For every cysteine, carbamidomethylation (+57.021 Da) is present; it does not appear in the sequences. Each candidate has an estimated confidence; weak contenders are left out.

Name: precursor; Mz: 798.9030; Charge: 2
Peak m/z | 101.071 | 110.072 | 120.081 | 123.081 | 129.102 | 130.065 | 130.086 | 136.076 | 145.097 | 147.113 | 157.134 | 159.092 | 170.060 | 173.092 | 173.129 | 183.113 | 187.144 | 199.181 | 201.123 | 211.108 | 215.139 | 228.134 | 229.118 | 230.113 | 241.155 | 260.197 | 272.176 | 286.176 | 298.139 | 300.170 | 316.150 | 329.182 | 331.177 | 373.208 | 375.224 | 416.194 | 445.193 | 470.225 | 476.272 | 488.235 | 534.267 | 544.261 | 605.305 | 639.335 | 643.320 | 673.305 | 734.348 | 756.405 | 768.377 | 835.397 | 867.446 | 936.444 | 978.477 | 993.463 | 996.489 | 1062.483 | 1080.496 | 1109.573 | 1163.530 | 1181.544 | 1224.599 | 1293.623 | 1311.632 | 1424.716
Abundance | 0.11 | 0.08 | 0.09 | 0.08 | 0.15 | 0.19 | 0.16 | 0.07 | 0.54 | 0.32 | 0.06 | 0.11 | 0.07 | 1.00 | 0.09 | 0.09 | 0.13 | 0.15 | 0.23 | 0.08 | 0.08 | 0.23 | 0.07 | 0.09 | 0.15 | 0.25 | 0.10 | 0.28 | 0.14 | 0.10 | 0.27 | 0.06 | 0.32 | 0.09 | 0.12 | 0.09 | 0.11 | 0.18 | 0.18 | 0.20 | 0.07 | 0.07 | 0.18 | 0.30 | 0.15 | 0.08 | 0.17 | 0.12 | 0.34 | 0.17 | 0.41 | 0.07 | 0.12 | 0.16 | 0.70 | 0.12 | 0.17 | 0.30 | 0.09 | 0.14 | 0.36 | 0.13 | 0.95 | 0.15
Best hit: TAISDIEVEYTDIK, probability 99%
Modified residues: none | Calculated monoisotopic mass: 1595.7930 Da | Precursor error: -1.0 ppm | Explained intensity: 67% | Precursor neutral mass: 1595.791 Da | Residues the ladder does not order: T1-A2
Ion assignments: b2 (173.092), y11 (1311.632), y8 (996.489), a2 (145.097), y7 (867.446), y10 (1224.599), y6 (768.377), y1 (147.113), y5 (639.335), y9 (1109.573), b3 (286.176), ISD internal (316.150), y2 (260.197), IS internal (201.123), b5 (488.235), y4 (476.272), b5-H2O (470.225), y1-NH3 (130.086), y1-H2O (129.102), y12 (1424.716), ISD-H2O internal (298.139), y11-H2O (1293.623), y8-H2O (978.477), y3 (375.224), SDIE internal (445.193), b4 (373.208), IS-CO internal (173.129), IS-H2O internal (183.113), immonium Y (136.076), DI internal (229.118)

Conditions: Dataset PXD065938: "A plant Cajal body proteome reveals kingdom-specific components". Sample species: Nicotiana benthamiana. Sample details: material: leaf; extract: streptavidin-enriched biotinylated proteins; treatment: biotin labelling; method: Q Exactive HF, top7; pooled peak list. Digestion was done with trypsin. Processing: isotope clusters collapsed and converted to charge 1; other peaks left as measured.